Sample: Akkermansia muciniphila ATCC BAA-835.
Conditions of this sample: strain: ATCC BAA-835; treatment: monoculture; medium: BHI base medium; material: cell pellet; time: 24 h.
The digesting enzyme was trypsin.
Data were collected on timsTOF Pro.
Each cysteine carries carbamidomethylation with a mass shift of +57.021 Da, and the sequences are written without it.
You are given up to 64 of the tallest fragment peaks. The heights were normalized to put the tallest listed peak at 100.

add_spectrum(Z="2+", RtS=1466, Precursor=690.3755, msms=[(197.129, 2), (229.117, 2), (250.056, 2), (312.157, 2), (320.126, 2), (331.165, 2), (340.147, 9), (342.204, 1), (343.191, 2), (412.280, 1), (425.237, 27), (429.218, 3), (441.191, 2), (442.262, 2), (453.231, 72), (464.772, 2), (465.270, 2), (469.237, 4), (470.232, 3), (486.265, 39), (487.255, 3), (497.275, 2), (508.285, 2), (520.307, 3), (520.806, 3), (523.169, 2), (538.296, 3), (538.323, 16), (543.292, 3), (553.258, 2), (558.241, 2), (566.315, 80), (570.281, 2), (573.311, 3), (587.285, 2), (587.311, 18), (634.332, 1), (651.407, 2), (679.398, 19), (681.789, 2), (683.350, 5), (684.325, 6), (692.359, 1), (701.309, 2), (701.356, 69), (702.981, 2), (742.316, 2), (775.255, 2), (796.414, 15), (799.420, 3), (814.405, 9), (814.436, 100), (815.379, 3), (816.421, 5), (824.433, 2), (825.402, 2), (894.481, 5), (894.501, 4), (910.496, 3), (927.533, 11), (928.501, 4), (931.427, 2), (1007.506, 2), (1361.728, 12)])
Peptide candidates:
- [Gln->pyro-Glu]-QIDLIINTPVDR	near certain, 99%
Monoisotopic mass: 1378.7456 Da
Precursor mass error: -6.7 ppm
Share of listed intensity explained: 79%
Precursor neutral mass: 1378.736 Da
Order not shown by the fragments: Q1-D3, P9-R12
Ions assigned: 197.129 a(2), 229.117 internal ID, 312.157 a(3), 340.147 b(3), 425.237 a(4), 442.262 internal IINT, 453.231 b(4), 469.237 y(4)-NH3, 486.265 y(4), 520.806 y(9)^2+, 538.323 a(5), 566.315 b(5), 570.281 y(5)-NH3, 587.311 y(5), 651.407 a(6), 679.398 b(6), 683.350 y(6)-H2O, 684.325 y(6)-NH3, 701.356 y(6), 814.436 y(7), 894.481 b(8), 910.496 y(8)-NH3